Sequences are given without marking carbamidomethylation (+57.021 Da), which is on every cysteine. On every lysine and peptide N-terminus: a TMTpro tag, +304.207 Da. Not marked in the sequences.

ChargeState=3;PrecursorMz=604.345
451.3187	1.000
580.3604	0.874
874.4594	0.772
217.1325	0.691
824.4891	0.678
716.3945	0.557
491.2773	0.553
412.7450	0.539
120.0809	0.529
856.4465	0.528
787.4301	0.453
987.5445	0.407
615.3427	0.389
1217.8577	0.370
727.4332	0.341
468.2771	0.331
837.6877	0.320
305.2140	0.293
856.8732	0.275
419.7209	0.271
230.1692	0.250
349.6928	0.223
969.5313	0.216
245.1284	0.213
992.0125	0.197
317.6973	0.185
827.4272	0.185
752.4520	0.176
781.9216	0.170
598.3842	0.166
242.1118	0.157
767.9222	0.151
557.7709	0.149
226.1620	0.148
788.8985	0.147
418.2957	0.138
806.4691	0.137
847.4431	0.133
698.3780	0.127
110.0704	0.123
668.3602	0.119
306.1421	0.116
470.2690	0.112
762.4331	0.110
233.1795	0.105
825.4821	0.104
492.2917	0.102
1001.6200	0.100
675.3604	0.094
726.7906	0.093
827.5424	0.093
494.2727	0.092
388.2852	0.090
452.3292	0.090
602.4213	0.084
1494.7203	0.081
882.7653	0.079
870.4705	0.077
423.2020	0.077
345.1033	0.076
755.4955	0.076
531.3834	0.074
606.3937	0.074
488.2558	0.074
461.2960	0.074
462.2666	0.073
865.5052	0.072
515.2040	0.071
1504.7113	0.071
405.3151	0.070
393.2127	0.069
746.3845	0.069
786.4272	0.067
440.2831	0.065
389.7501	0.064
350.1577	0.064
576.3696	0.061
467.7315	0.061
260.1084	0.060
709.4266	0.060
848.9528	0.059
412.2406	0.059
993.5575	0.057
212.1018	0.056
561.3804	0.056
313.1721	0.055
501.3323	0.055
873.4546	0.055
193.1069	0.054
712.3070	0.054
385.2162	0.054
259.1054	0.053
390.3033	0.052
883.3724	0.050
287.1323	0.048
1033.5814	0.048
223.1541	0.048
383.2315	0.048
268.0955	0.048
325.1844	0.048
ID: YFTASLPFEK
P(correct): 0.99
Other candidates: nothing close
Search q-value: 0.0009
From protein: Integrin alpha-X (ITGAX, P20702)
Position in protein: 760-769
Neutral mass: 1810.013 Da
Order not shown by the fragments: none
Peak annotations: y1+ (451.3187); y1++ (226.1620); y2+ (580.3604); y3+ (727.4332); y4+ (824.4891); y4++ (412.7450); b1+ (468.2771); b2+ (615.3427); b3+ (716.3945); b4+ (787.4301); b5+ (874.4594); b6+ (987.5445); y3-H2O+ (709.4266); y4-H2O+ (806.4691); b3-H2O+ (698.3780); b5-H2O+ (856.4465); b6-H2O+ (969.5313); a1+ (440.2831); int(PF-CO) (217.1325); int(PF) (245.1284); imm. F (120.0809); cleaved tag (305.2140)

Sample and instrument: Organism(s): Homo sapiens. Conditions of this sample: run type: fraction series; material: spinal cord tissue; extract: high-pH reversed-phase peptide fraction; fraction: 25. For digestion, trypsin was used. For these measurements the instrument was Orbitrap Astral and fragmentation was done by HCD.